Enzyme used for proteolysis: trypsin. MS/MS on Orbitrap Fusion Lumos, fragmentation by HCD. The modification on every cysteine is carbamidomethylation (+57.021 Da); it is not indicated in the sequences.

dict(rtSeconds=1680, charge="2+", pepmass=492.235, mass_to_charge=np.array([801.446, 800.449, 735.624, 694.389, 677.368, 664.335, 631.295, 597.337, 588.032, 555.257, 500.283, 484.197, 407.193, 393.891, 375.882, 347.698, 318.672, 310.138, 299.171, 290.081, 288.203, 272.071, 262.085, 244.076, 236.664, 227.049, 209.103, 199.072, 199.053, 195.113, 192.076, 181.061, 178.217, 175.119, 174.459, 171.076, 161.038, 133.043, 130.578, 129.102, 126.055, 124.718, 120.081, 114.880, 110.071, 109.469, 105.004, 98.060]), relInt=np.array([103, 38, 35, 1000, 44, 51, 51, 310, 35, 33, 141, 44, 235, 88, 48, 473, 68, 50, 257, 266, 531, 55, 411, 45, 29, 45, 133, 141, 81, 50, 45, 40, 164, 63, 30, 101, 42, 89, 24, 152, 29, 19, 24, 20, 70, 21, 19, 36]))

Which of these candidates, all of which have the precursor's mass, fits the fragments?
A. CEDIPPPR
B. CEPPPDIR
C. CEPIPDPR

It's B: CEPPPDIR. Compare the matched b and y ions: 4 for A, 8 for B and 6 for C.

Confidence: almost certain, 99%
Assigned peaks: 133.043 is a1, 175.119 is y1, 195.113 is int. PP, 262.085 is a2, 272.071 is b2-H2O, 288.203 is y2, 290.081 is b2, 299.171 is y5²⁺, 310.138 is int. PPD, 347.698 is y6²⁺, 407.193 is int. PPPD, 500.283 is y4, 597.337 is y5, 677.368 is y6-NH3, 694.389 is y6